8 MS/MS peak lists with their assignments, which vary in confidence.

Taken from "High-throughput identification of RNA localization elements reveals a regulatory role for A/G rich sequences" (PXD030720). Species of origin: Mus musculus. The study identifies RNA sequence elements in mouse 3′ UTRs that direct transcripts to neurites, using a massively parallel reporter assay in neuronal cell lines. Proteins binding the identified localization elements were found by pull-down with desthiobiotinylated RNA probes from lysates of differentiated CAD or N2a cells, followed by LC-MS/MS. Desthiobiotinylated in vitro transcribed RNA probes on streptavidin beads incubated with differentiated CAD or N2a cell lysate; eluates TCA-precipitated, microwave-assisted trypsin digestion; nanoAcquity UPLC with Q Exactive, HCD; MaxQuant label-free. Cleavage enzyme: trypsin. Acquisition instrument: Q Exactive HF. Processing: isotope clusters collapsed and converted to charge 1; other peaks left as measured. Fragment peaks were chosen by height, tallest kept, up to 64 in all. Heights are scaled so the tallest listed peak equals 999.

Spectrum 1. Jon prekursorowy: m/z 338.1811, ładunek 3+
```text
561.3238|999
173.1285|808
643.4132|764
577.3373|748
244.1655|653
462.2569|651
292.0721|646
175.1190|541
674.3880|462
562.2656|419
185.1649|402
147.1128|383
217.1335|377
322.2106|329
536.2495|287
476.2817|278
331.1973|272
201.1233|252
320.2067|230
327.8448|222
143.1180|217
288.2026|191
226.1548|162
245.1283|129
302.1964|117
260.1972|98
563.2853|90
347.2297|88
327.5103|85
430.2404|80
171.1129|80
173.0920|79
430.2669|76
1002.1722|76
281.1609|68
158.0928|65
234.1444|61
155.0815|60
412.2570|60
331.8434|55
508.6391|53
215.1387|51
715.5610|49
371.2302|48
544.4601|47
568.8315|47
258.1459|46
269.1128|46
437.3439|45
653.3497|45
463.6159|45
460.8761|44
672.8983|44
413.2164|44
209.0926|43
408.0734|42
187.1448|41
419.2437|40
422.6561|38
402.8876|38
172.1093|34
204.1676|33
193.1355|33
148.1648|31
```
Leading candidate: none found
Precursor neutral mass: 1011.521 Da

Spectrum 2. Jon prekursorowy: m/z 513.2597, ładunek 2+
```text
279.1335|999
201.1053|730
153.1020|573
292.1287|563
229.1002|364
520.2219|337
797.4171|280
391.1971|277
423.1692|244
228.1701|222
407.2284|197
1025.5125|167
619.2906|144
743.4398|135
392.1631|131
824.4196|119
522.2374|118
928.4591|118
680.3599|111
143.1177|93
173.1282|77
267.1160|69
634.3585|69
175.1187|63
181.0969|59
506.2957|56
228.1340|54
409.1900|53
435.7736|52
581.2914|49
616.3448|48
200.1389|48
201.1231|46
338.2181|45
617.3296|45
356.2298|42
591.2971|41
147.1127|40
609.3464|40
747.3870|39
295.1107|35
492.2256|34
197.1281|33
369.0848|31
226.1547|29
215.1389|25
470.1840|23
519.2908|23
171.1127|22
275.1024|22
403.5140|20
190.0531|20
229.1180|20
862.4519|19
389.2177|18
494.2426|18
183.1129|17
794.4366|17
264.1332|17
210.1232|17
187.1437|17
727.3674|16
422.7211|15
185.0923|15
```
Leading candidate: not identified
Precursor neutral mass: 1024.505 Da

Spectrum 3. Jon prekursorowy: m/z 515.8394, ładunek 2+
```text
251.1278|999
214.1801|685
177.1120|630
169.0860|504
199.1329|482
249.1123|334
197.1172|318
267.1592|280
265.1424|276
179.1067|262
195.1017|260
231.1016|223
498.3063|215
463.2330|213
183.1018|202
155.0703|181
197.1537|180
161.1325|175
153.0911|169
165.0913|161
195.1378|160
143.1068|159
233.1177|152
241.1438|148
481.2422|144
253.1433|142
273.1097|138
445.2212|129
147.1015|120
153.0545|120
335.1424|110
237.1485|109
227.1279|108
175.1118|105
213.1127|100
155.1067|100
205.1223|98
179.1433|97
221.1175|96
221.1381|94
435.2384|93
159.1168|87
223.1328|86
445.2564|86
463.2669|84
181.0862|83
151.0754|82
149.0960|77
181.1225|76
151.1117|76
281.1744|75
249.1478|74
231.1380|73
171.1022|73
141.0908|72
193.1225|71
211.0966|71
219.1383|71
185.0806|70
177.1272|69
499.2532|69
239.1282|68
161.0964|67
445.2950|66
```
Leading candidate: unknown
Precursor neutral mass: 1029.664 Da

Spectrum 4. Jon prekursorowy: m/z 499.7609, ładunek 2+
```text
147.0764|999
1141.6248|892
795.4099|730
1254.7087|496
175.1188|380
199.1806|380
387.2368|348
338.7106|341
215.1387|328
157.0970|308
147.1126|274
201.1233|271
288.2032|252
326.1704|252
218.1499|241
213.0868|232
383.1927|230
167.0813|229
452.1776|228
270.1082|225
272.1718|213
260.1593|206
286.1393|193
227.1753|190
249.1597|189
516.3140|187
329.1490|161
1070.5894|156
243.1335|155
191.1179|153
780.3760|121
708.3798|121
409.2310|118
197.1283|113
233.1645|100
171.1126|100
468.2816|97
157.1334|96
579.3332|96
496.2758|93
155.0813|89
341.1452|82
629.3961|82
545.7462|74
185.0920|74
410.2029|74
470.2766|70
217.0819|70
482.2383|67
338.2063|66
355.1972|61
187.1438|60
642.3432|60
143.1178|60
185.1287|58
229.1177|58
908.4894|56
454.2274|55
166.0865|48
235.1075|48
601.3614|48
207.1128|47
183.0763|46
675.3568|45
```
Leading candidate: no reliable match
Precursor neutral mass: 997.507 Da

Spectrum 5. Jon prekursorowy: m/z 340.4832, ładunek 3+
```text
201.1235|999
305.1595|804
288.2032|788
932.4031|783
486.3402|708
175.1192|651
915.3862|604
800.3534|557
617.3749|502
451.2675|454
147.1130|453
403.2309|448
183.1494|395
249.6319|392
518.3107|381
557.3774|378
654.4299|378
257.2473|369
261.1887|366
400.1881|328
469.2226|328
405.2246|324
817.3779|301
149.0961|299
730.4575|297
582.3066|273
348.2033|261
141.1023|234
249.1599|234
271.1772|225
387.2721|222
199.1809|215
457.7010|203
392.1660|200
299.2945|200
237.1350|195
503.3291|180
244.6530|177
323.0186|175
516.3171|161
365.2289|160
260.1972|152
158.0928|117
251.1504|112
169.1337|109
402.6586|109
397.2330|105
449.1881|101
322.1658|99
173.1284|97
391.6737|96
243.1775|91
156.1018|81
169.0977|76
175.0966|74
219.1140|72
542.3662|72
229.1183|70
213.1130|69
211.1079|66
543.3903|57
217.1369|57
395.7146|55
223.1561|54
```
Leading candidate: unidentified
Precursor neutral mass: 1018.428 Da

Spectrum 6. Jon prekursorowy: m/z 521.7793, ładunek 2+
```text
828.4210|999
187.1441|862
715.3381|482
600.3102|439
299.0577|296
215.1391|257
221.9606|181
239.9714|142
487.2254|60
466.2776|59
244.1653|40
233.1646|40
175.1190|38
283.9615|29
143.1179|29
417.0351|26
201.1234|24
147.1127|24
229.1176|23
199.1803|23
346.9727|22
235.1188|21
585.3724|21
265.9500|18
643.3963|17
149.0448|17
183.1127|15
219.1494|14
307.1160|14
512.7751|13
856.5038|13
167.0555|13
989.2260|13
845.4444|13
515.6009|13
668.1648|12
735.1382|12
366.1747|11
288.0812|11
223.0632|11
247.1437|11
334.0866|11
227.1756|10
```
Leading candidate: no reliable match
Precursor neutral mass: 1041.544 Da

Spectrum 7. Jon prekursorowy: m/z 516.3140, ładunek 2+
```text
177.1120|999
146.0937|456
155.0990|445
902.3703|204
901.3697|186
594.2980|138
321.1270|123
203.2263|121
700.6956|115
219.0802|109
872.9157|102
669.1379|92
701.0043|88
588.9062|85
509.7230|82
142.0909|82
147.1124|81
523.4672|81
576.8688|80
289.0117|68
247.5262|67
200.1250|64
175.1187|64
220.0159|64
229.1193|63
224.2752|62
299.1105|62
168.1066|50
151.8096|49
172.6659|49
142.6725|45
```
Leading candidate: unidentified
Precursor neutral mass: 1030.613 Da

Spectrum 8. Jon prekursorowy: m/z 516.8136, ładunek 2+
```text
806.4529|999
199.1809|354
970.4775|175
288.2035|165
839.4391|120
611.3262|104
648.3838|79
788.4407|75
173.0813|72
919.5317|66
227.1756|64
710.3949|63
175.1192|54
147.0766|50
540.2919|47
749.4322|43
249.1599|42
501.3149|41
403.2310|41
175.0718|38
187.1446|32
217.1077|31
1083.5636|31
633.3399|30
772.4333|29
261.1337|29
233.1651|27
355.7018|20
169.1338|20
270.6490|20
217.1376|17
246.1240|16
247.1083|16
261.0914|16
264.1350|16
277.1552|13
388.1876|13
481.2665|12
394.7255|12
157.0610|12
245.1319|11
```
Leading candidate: no confident match
Precursor neutral mass: 1031.613 Da